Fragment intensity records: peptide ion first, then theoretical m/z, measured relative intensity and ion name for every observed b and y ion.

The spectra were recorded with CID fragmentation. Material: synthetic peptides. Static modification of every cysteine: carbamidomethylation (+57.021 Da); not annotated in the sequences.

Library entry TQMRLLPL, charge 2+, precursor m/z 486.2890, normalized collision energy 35
229.15 -- 70 [y2], 230.11 -- 11 [b2], 342.24 -- 3 [y3], 371.74 -- 4 [y6(2+)], 372.22 -- 3 [b6(2+)], 420.74 -- 18 [b7(2+)], 455.32 -- 2 [y4], 611.42 -- 1 [y5],
630.34 -- 3 [b5], 742.46 -- 10 [y6], 743.42 -- 100 [b6], 840.48 -- 2 [b7]

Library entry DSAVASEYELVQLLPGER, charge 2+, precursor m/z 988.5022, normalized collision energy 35
361.18 -- 2 [y3], 458.24 -- 100 [y4], 571.32 -- 37 [y5], 684.40 -- 12 [y6], 812.46 -- 20 [y7], 823.35 -- 2 [b8], 911.53 -- 7 [y8], 952.39 -- 3 [b9],
1024.61 -- 3 [y9], 1065.47 -- 5 [b10], 1153.66 -- 2 [y10], 1164.54 -- 15 [b11], 1292.60 -- 5 [b12], 1316.72 -- 2 [y11], 1405.68 -- 30 [b13], 1518.77 -- 79 [b14],
1532.80 -- 1 [y13], 1801.89 -- 2 [b17]

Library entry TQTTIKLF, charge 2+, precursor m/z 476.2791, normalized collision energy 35
166.09 -- 12 [y1], 230.11 -- 49 [b2], 279.17 -- 12 [y2], 331.16 -- 8 [b3], 393.74 -- 9 [b7(2+)], 407.27 -- 12 [y3], 425.76 -- 3 [y7(2+)], 432.21 -- 2 [b4],
520.35 -- 8 [y4], 545.29 -- 7 [b5], 621.40 -- 32 [y5], 673.39 -- 5 [b6], 722.44 -- 100 [y6], 786.47 -- 26 [b7]

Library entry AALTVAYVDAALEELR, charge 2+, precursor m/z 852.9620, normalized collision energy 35
288.20 -- 13 [y2], 357.21 -- 4 [b4], 417.25 -- 27 [y3], 456.28 -- 9 [b5], 527.32 -- 10 [b6], 546.29 -- 70 [y4], 659.37 -- 62 [y5], 674.86 -- 2 [y12(2+)],
690.38 -- 15 [b7], 725.38 -- 3 [y13(2+)], 730.41 -- 54 [y6], 781.92 -- 4 [y14(2+)], 789.45 -- 14 [b8], 801.45 -- 33 [y7], 904.48 -- 13 [b9], 916.47 -- 100 [y8],
975.51 -- 16 [b10], 1015.54 -- 76 [y9], 1046.55 -- 24 [b11], 1159.64 -- 24 [b12], 1178.61 -- 81 [y10], 1249.64 -- 84 [y11], 1288.68 -- 11 [b13], 1348.71 -- 11 [y12],
1417.72 -- 6 [b14], 1449.76 -- 4 [y13], 1530.81 -- 7 [b15]

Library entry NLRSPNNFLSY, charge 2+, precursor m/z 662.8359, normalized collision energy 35
228.13 -- 2 [b2], 269.11 -- 27 [y2], 382.20 -- 9 [y3], 384.24 -- 13 [b3], 471.27 -- 8 [b4], 472.24 -- 16 [b8(2+)], 529.27 -- 50 [y4], 549.27 -- 5 [y9(2+)],
568.32 -- 1 [b5], 572.30 -- 100 [b10(2+)], 605.81 -- 3 [y10(2+)], 643.31 -- 2 [y5], 682.36 -- 4 [b6], 796.41 -- 8 [b7], 854.40 -- 4 [y7], 941.44 -- 8 [y8],
943.47 -- 21 [b8], 1056.56 -- 36 [b9], 1097.54 -- 5 [y9], 1143.59 -- 5 [b10]

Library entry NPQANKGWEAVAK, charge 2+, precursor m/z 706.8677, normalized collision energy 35
218.15 -- 11 [y2], 317.22 -- 7 [y3], 340.16 -- 7 [b3], 388.26 -- 18 [y4], 411.20 -- 11 [b4], 517.30 -- 9 [y5], 525.24 -- 7 [b5], 548.76 -- 23 [b10(2+)],
598.30 -- 12 [b11(2+)], 601.32 -- 56 [y11(2+)], 633.81 -- 9 [b12(2+)], 649.85 -- 100 [y12(2+)], 653.34 -- 11 [b6], 760.40 -- 40 [y7], 888.49 -- 14 [y8], 896.44 -- 5 [b8],
1002.54 -- 30 [y9], 1025.48 -- 16 [b9], 1073.57 -- 46 [y10], 1096.52 -- 11 [b10], 1195.59 -- 26 [b11], 1201.63 -- 5 [y11], 1266.62 -- 14 [b12]

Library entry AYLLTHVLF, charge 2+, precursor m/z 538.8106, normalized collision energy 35
166.09 -- 19 [y1], 235.11 -- 9 [b2], 279.17 -- 8 [y2], 348.19 -- 9 [b3], 378.24 -- 1 [y3], 399.73 -- 6 [b7(2+)], 421.76 -- 3 [y7(2+)], 456.27 -- 32 [b8(2+)],
461.28 -- 6 [b4], 503.29 -- 2 [y8(2+)], 515.30 -- 5 [y4], 562.32 -- 2 [b5], 616.35 -- 16 [y5], 699.38 -- 5 [b6], 729.43 -- 18 [y6], 798.45 -- 32 [b7],
842.51 -- 22 [y7], 911.53 -- 100 [b8]

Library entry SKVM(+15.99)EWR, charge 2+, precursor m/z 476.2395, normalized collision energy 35
175.12 -- 15 [y1], 216.13 -- 31 [b2], 315.20 -- 23 [b3], 319.14 -- 2 [y4(2+)], 361.20 -- 25 [y2], 368.68 -- 6 [y5(2+)], 389.18 -- 4 [b6(2+)], 432.72 -- 44 [y6(2+)],
462.24 -- 23 [b4], 490.24 -- 17 [y3], 591.28 -- 17 [b5], 637.28 -- 62 [y4], 736.34 -- 100 [y5], 777.36 -- 10 [b6]

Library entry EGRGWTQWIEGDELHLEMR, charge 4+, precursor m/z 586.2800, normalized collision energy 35
175.12 -- 1 [y1], 187.07 -- 2 [b2], 229.12 -- 1 [y5(3+)], 306.16 -- 4 [y2], 343.17 -- 7 [b3], 344.16 -- 3 [b6(2+)], 348.17 -- 2 [y8(3+)], 367.18 -- 1 [y9(3+)],
399.72 -- 16 [y6(2+)], 400.19 -- 6 [b4], 408.19 -- 11 [b7(2+)], 410.19 -- 3 [y10(3+)], 435.20 -- 3 [y3], 447.89 -- 13 [y11(3+)], 464.24 -- 5 [y7(2+)], 501.23 -- 32 [b8(2+)],
509.91 -- 42 [y12(3+)], 521.75 -- 11 [y8(2+)], 548.29 -- 6 [y4], 550.26 -- 56 [y9(2+)], 552.60 -- 7 [y13(3+)], 557.78 -- 48 [b9(2+)], 598.94 -- 2 [b15(3+)], 614.78 -- 100 [y10(2+)],
622.30 -- 11 [b10(2+)], 636.64 -- 3 [b16(3+)], 648.31 -- 2 [y15(3+)], 650.81 -- 2 [b11(2+)], 667.32 -- 2 [y16(3+)], 671.33 -- 40 [y11(2+)], 679.65 -- 3 [b17(3+)], 685.35 -- 5 [y5],
687.32 -- 5 [b6], 708.32 -- 10 [b12(2+)], 719.35 -- 2 [y17(3+)], 723.33 -- 4 [b18(3+)], 738.36 -- 3 [y18(3+)], 764.37 -- 73 [y12(2+)], 772.84 -- 10 [b13(2+)], 798.43 -- 6 [y6],
815.38 -- 23 [b7], 828.40 -- 1 [y13(2+)], 829.38 -- 6 [b14(2+)], 878.92 -- 2 [y14(2+)], 897.91 -- 1 [b15(2+)], 927.47 -- 2 [y7], 1001.46 -- 4 [b8]

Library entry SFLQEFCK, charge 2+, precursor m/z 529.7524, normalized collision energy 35
235.11 -- 38 [b2], 307.14 -- 7 [y2], 348.19 -- 21 [b3], 412.70 -- 49 [y6(2+)], 454.21 -- 16 [y3], 476.25 -- 7 [b4], 486.24 -- 9 [y7(2+)], 583.25 -- 28 [y4],
605.29 -- 8 [b5], 711.31 -- 62 [y5], 752.36 -- 4 [b6], 824.40 -- 100 [y6], 912.39 -- 18 [b7]

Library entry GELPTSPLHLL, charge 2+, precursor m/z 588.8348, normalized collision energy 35
187.07 -- 5 [b2], 245.19 -- 1 [y2], 300.16 -- 16 [b3], 382.24 -- 4 [y3], 397.21 -- 2 [b4], 439.26 -- 100 [y8(2+)], 495.80 -- 55 [y9(2+)], 498.26 -- 4 [b5],
523.29 -- 10 [b10(2+)], 679.41 -- 10 [y6], 780.46 -- 4 [y7], 795.42 -- 2 [b8], 877.51 -- 74 [y8], 932.48 -- 2 [b9], 990.60 -- 2 [y9], 1045.57 -- 2 [b10]

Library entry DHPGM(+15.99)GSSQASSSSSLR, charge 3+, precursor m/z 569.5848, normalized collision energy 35
175.12 -- 5 [y1], 253.09 -- 7 [b2], 288.20 -- 5 [y2], 349.63 -- 2 [b7(2+)], 362.19 -- 5 [y7(2+)], 375.24 -- 12 [y3], 393.15 -- 7 [b8(2+)], 397.70 -- 7 [y8(2+)],
457.18 -- 37 [b9(2+)], 461.73 -- 7 [y9(2+)], 462.27 -- 34 [y4], 492.70 -- 100 [b10(2+)], 505.25 -- 7 [y10(2+)], 536.21 -- 54 [b11(2+)], 548.77 -- 32 [y11(2+)], 549.30 -- 59 [y5],
554.20 -- 10 [b5], 577.28 -- 12 [y12(2+)], 579.73 -- 17 [b12(2+)], 611.22 -- 5 [b6], 623.24 -- 15 [b13(2+)], 636.33 -- 56 [y6], 650.79 -- 7 [y13(2+)], 666.76 -- 10 [b14(2+)],
698.26 -- 10 [b7], 710.28 -- 7 [b15(2+)], 723.36 -- 66 [y7], 727.83 -- 10 [y15(2+)], 766.82 -- 7 [b16(2+)], 785.29 -- 10 [b8], 794.40 -- 27 [y8], 913.35 -- 12 [b9],
984.38 -- 7 [b10]

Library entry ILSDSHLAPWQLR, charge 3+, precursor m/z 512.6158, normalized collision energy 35
227.18 -- 14 [b2], 350.20 -- 24 [y5(2+)], 383.71 -- 1 [b7(2+)], 385.72 -- 1 [y6(2+)], 419.23 -- 8 [b8(2+)], 429.23 -- 1 [b4], 554.31 -- 8 [y9(2+)], 602.34 -- 1 [y4],
611.82 -- 5 [y10(2+)], 655.34 -- 100 [y11(2+)], 699.39 -- 18 [y5], 711.88 -- 23 [y12(2+)], 770.43 -- 3 [y6], 837.45 -- 6 [b8]

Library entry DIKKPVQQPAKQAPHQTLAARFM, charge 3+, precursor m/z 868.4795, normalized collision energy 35
453.23 -- 3 [y3], 485.31 -- 4 [b4], 524.26 -- 2 [y4], 537.78 -- 3 [y9(2+)], 553.32 -- 1 [b10(2+)], 586.31 -- 3 [y10(2+)], 595.30 -- 4 [y5], 617.37 -- 2 [b11(2+)],
621.82 -- 2 [y11(2+)], 681.43 -- 4 [b6], 685.85 -- 3 [y12(2+)], 708.39 -- 5 [y6], 716.92 -- 6 [b13(2+)], 749.90 -- 21 [y13(2+)], 765.44 -- 2 [b14(2+)], 785.42 -- 11 [y14(2+)],
809.43 -- 8 [y7], 833.95 -- 12 [y15(2+)], 897.98 -- 2 [y16(2+)], 937.49 -- 10 [y8], 948.53 -- 5 [b17(2+)], 962.00 -- 3 [y17(2+)], 1011.54 -- 2 [y18(2+)], 1040.59 -- 2 [b19(2+)],
1060.07 -- 100 [y19(2+)], 1074.55 -- 2 [y9], 1076.11 -- 2 [b20(2+)], 1124.11 -- 16 [y20(2+)], 1171.60 -- 12 [y10], 1188.16 -- 2 [y21(2+)], 1242.64 -- 4 [y11], 1370.70 -- 3 [y12],
1432.83 -- 2 [b13], 1666.88 -- 2 [y15]